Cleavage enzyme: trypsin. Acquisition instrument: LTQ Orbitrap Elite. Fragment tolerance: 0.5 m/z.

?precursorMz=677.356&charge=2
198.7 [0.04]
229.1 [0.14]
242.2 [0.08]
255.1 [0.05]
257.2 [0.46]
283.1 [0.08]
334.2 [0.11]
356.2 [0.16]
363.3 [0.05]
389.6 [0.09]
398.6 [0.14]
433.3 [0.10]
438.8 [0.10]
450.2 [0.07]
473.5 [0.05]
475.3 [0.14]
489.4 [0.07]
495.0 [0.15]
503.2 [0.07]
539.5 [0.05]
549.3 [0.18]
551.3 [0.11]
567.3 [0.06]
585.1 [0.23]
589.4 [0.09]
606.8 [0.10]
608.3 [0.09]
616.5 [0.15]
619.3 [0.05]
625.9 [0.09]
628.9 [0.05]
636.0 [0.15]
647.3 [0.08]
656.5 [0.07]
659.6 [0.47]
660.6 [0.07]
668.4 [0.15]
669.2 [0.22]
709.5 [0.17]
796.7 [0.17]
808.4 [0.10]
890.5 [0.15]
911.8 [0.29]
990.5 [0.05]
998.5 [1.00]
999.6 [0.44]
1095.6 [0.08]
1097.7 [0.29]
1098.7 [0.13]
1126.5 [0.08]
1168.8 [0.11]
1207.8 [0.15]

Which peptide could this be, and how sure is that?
{"NAAVSDSGKYTIK": "99%"}

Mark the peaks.
y6	709.5
y7	796.7
y8	911.8
y9	998.5
y10	1097.7
y10²⁺	549.3
y11	1168.8
y11²⁺	585.1
b3	257.2
b4	356.2
b12	1207.8
y2-H2O	242.2
parent-H2O²⁺	668.4
y9 13C	999.6
y10 13C	1098.7

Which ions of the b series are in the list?
b3, b4 and b12.

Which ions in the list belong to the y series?
y6, y7, y8, y9, y10 and y11.